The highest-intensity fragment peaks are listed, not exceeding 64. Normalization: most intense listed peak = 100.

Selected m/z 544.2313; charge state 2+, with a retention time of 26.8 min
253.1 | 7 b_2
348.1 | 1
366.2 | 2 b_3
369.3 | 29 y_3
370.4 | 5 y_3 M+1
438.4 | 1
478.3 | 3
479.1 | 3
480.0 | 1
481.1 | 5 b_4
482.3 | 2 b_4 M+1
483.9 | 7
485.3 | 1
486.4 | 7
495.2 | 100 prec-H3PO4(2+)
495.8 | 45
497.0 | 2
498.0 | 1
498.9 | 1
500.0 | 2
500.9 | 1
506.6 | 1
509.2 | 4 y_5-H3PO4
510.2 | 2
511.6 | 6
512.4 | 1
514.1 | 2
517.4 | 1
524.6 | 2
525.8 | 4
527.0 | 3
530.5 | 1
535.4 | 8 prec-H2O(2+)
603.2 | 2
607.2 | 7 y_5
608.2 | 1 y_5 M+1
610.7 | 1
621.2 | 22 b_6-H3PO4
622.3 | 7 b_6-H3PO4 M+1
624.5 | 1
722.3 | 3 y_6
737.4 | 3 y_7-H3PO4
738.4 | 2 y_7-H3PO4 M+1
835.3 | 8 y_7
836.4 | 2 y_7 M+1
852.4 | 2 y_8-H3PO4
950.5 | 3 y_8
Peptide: HDLDAS(ph)PPR
Est. probability: 99%
Modifications: phosphorylation on S6
Share of listed intensity explained: 68%
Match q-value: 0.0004
Protein: BUD13 homolog (Bud13, Q8R149)
Protein positions: 233-241
Protein's organism: Mus musculus
Residues whose order the peaks leave open: A5-S6, P7-R9

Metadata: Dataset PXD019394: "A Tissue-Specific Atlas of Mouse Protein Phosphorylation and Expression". Sample organism: Mus musculus. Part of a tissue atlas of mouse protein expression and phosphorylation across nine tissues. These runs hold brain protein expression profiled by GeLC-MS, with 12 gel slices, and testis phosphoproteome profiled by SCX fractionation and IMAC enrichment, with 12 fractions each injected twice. The sample: run type: fraction series; material: testis; extract: phosphopeptides, SCX-IMAC enrichment; fraction: 11. Proteins were subjected to digestion with trypsin. Instrument: LTQ Orbitrap, CID. Fragment tolerance: 0.5 m/z.